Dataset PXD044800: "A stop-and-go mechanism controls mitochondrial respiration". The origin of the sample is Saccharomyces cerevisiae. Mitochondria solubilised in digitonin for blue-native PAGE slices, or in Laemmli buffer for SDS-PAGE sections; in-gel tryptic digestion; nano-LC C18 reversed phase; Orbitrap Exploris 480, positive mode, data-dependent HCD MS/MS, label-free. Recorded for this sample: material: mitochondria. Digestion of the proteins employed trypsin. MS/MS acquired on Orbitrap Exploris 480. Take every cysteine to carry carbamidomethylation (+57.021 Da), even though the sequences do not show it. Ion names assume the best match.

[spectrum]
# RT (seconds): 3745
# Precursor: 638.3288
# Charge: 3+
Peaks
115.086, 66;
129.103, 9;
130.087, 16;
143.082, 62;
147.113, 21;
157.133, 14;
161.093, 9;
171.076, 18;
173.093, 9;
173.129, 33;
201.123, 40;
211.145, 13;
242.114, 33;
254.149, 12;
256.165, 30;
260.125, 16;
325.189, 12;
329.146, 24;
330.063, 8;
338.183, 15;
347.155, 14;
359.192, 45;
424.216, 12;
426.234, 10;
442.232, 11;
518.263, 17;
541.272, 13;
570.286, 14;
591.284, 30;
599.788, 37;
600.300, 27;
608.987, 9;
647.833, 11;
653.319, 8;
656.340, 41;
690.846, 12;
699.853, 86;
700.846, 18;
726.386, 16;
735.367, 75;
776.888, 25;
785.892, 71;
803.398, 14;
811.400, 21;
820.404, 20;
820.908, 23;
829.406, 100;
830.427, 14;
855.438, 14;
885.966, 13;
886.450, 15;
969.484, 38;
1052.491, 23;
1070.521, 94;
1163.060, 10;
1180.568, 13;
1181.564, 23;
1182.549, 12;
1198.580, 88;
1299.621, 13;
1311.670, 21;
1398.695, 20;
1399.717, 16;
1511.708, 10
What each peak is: 147.11 (y1), 359.19 (y3), 570.29 (y5), 726.39 (y6), 855.44 (y7), 969.48 (y8), 1070.52 (y9), 1198.58 (y10), 599.79 (y10^2+), 1311.67 (y11), 656.34 (y11^2+), 1398.70 (y12), 699.85 (y12^2+), 735.37 (y13^2+), 785.89 (y14^2+), 829.41 (y15^2+), 885.97 (y16^2+), 143.08 (b2), 256.17 (b3), 129.10 (y1-18), 130.09 (y1-17), 1180.57 (y10-18), 1181.56 (y10-17), 591.28 (y10-17^2+), 647.83 (y11-17^2+), 690.85 (y12-18^2+), 776.89 (y14-18^2+), 820.40 (y15-18^2+), 820.91 (y15-17^2+), 325.19 (b4-18), 426.23 (b5-18), 115.09 (a2), 173.09 (TA internal), 173.13 (LS-28 internal), 201.12 (LS internal), 242.11 (STA-18 internal), 260.13 (STA internal), 347.16 (STAS internal)
Ranked matches:
- AALSTASIQTNERPNPDK, probability 99%
PTMs: none; Cleavages seen: 14 of 17; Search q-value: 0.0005; Protein: Probable 2-methylcitrate dehydratase (PDH1, Q12428); Location: 22-39; Taxon: Saccharomyces cerevisiae; Observed mass: 1911.965 Da; Peptide ends: one end was not made by the enzyme; Residues whose order the peaks leave open: P14-N15, P16-D17